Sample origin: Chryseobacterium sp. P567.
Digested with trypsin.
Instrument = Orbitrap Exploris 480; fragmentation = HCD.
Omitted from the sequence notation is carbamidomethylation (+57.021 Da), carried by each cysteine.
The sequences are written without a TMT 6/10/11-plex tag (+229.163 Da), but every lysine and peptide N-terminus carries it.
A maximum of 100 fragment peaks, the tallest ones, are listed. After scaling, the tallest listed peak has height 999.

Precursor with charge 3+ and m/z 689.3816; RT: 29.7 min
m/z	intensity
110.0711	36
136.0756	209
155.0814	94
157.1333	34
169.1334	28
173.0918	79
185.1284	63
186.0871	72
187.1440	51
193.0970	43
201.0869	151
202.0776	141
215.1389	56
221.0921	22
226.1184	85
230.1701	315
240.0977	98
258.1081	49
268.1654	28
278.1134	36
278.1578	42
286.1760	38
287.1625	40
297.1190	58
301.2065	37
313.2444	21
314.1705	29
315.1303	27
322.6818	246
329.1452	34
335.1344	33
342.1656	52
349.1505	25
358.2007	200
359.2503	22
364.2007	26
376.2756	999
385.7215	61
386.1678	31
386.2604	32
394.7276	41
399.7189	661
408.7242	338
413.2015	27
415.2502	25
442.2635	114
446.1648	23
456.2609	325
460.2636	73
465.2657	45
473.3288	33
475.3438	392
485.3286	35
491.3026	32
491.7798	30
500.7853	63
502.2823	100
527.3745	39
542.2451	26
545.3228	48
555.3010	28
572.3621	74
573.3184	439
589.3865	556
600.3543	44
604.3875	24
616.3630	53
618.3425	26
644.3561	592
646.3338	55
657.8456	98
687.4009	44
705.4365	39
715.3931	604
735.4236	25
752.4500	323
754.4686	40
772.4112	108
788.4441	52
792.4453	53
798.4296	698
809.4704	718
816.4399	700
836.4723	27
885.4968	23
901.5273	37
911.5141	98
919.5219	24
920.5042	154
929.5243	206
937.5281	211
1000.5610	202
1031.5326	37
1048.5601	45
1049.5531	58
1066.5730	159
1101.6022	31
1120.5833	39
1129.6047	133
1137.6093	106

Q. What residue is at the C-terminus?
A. Residue: lysine (K).

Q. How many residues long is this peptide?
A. Peptide length = 17 residues.

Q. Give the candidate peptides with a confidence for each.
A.
1. AGGSAAATLAEQGYNVK | 99%

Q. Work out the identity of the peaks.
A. {"imm. Y": 136.08, "int(AT-H2O)": 155.08, "int(LA-CO)": 157.13, "int(AT)": 173.09, "int(LA)": 185.13, "int(QG)": 186.09, "int(TL-CO)": 187.14, "int(GY-CO)": 193.10, "int(AE)": 201.09, "int(TL)": 215.14, "int(GY)": 221.09, "intact tag": 230.17, "int(EQ-H2O)": 240.10, "int(EQ)": 258.11, "int(ATL-H2O)": 268.17, "int(YN)": 278.11, "int(ATL)": 286.18, "int(EQG-H2O)": 297.12, "b1": 301.21, "int(LAE)": 314.17, "int(EQG)": 315.13, "int(AEQ)": 329.15, "int(GYN)": 335.13, "int(QGY)": 349.15, "y1-NH3": 359.25, "y1": 376.28, "int(AEQG)": 386.17, "b3": 415.25, "y2": 475.34, "b4": 502.28, "a5": 545.32, "y3-NH3": 572.36, "b5": 573.32, "y3": 589.39, "a6": 616.36, "b6": 644.36, "a7": 687.40, "b7": 715.39, "y4-NH3": 735.42, "y4": 752.45, "a8": 788.44, "y5-NH3": 792.45, "b8-H2O": 798.43, "y5": 809.47, "b8": 816.44, "a9": 901.53, "b9-H2O": 911.51, "y6-NH3": 920.50, "b9": 929.52, "y6": 937.53, "b10": 1000.56, "y7-H2O": 1048.56, "y7-NH3": 1049.55, "y7": 1066.57, "a11": 1101.60, "y8-NH3": 1120.58, "b11": 1129.60, "y8": 1137.61}

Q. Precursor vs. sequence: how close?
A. Calculated m/z 689.3809 implies an error of +1.0 ppm.

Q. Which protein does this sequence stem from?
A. succinate dehydrogenase (EG352_12545, A0AAD0YW49, Chryseobacterium indologenes), residues 45 to 61; it is shared, with other genes numbering 4.

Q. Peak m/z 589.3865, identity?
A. You are looking at y3 at m/z 589.3865, which corresponds to the last 3 residues (NVK), charge 1+.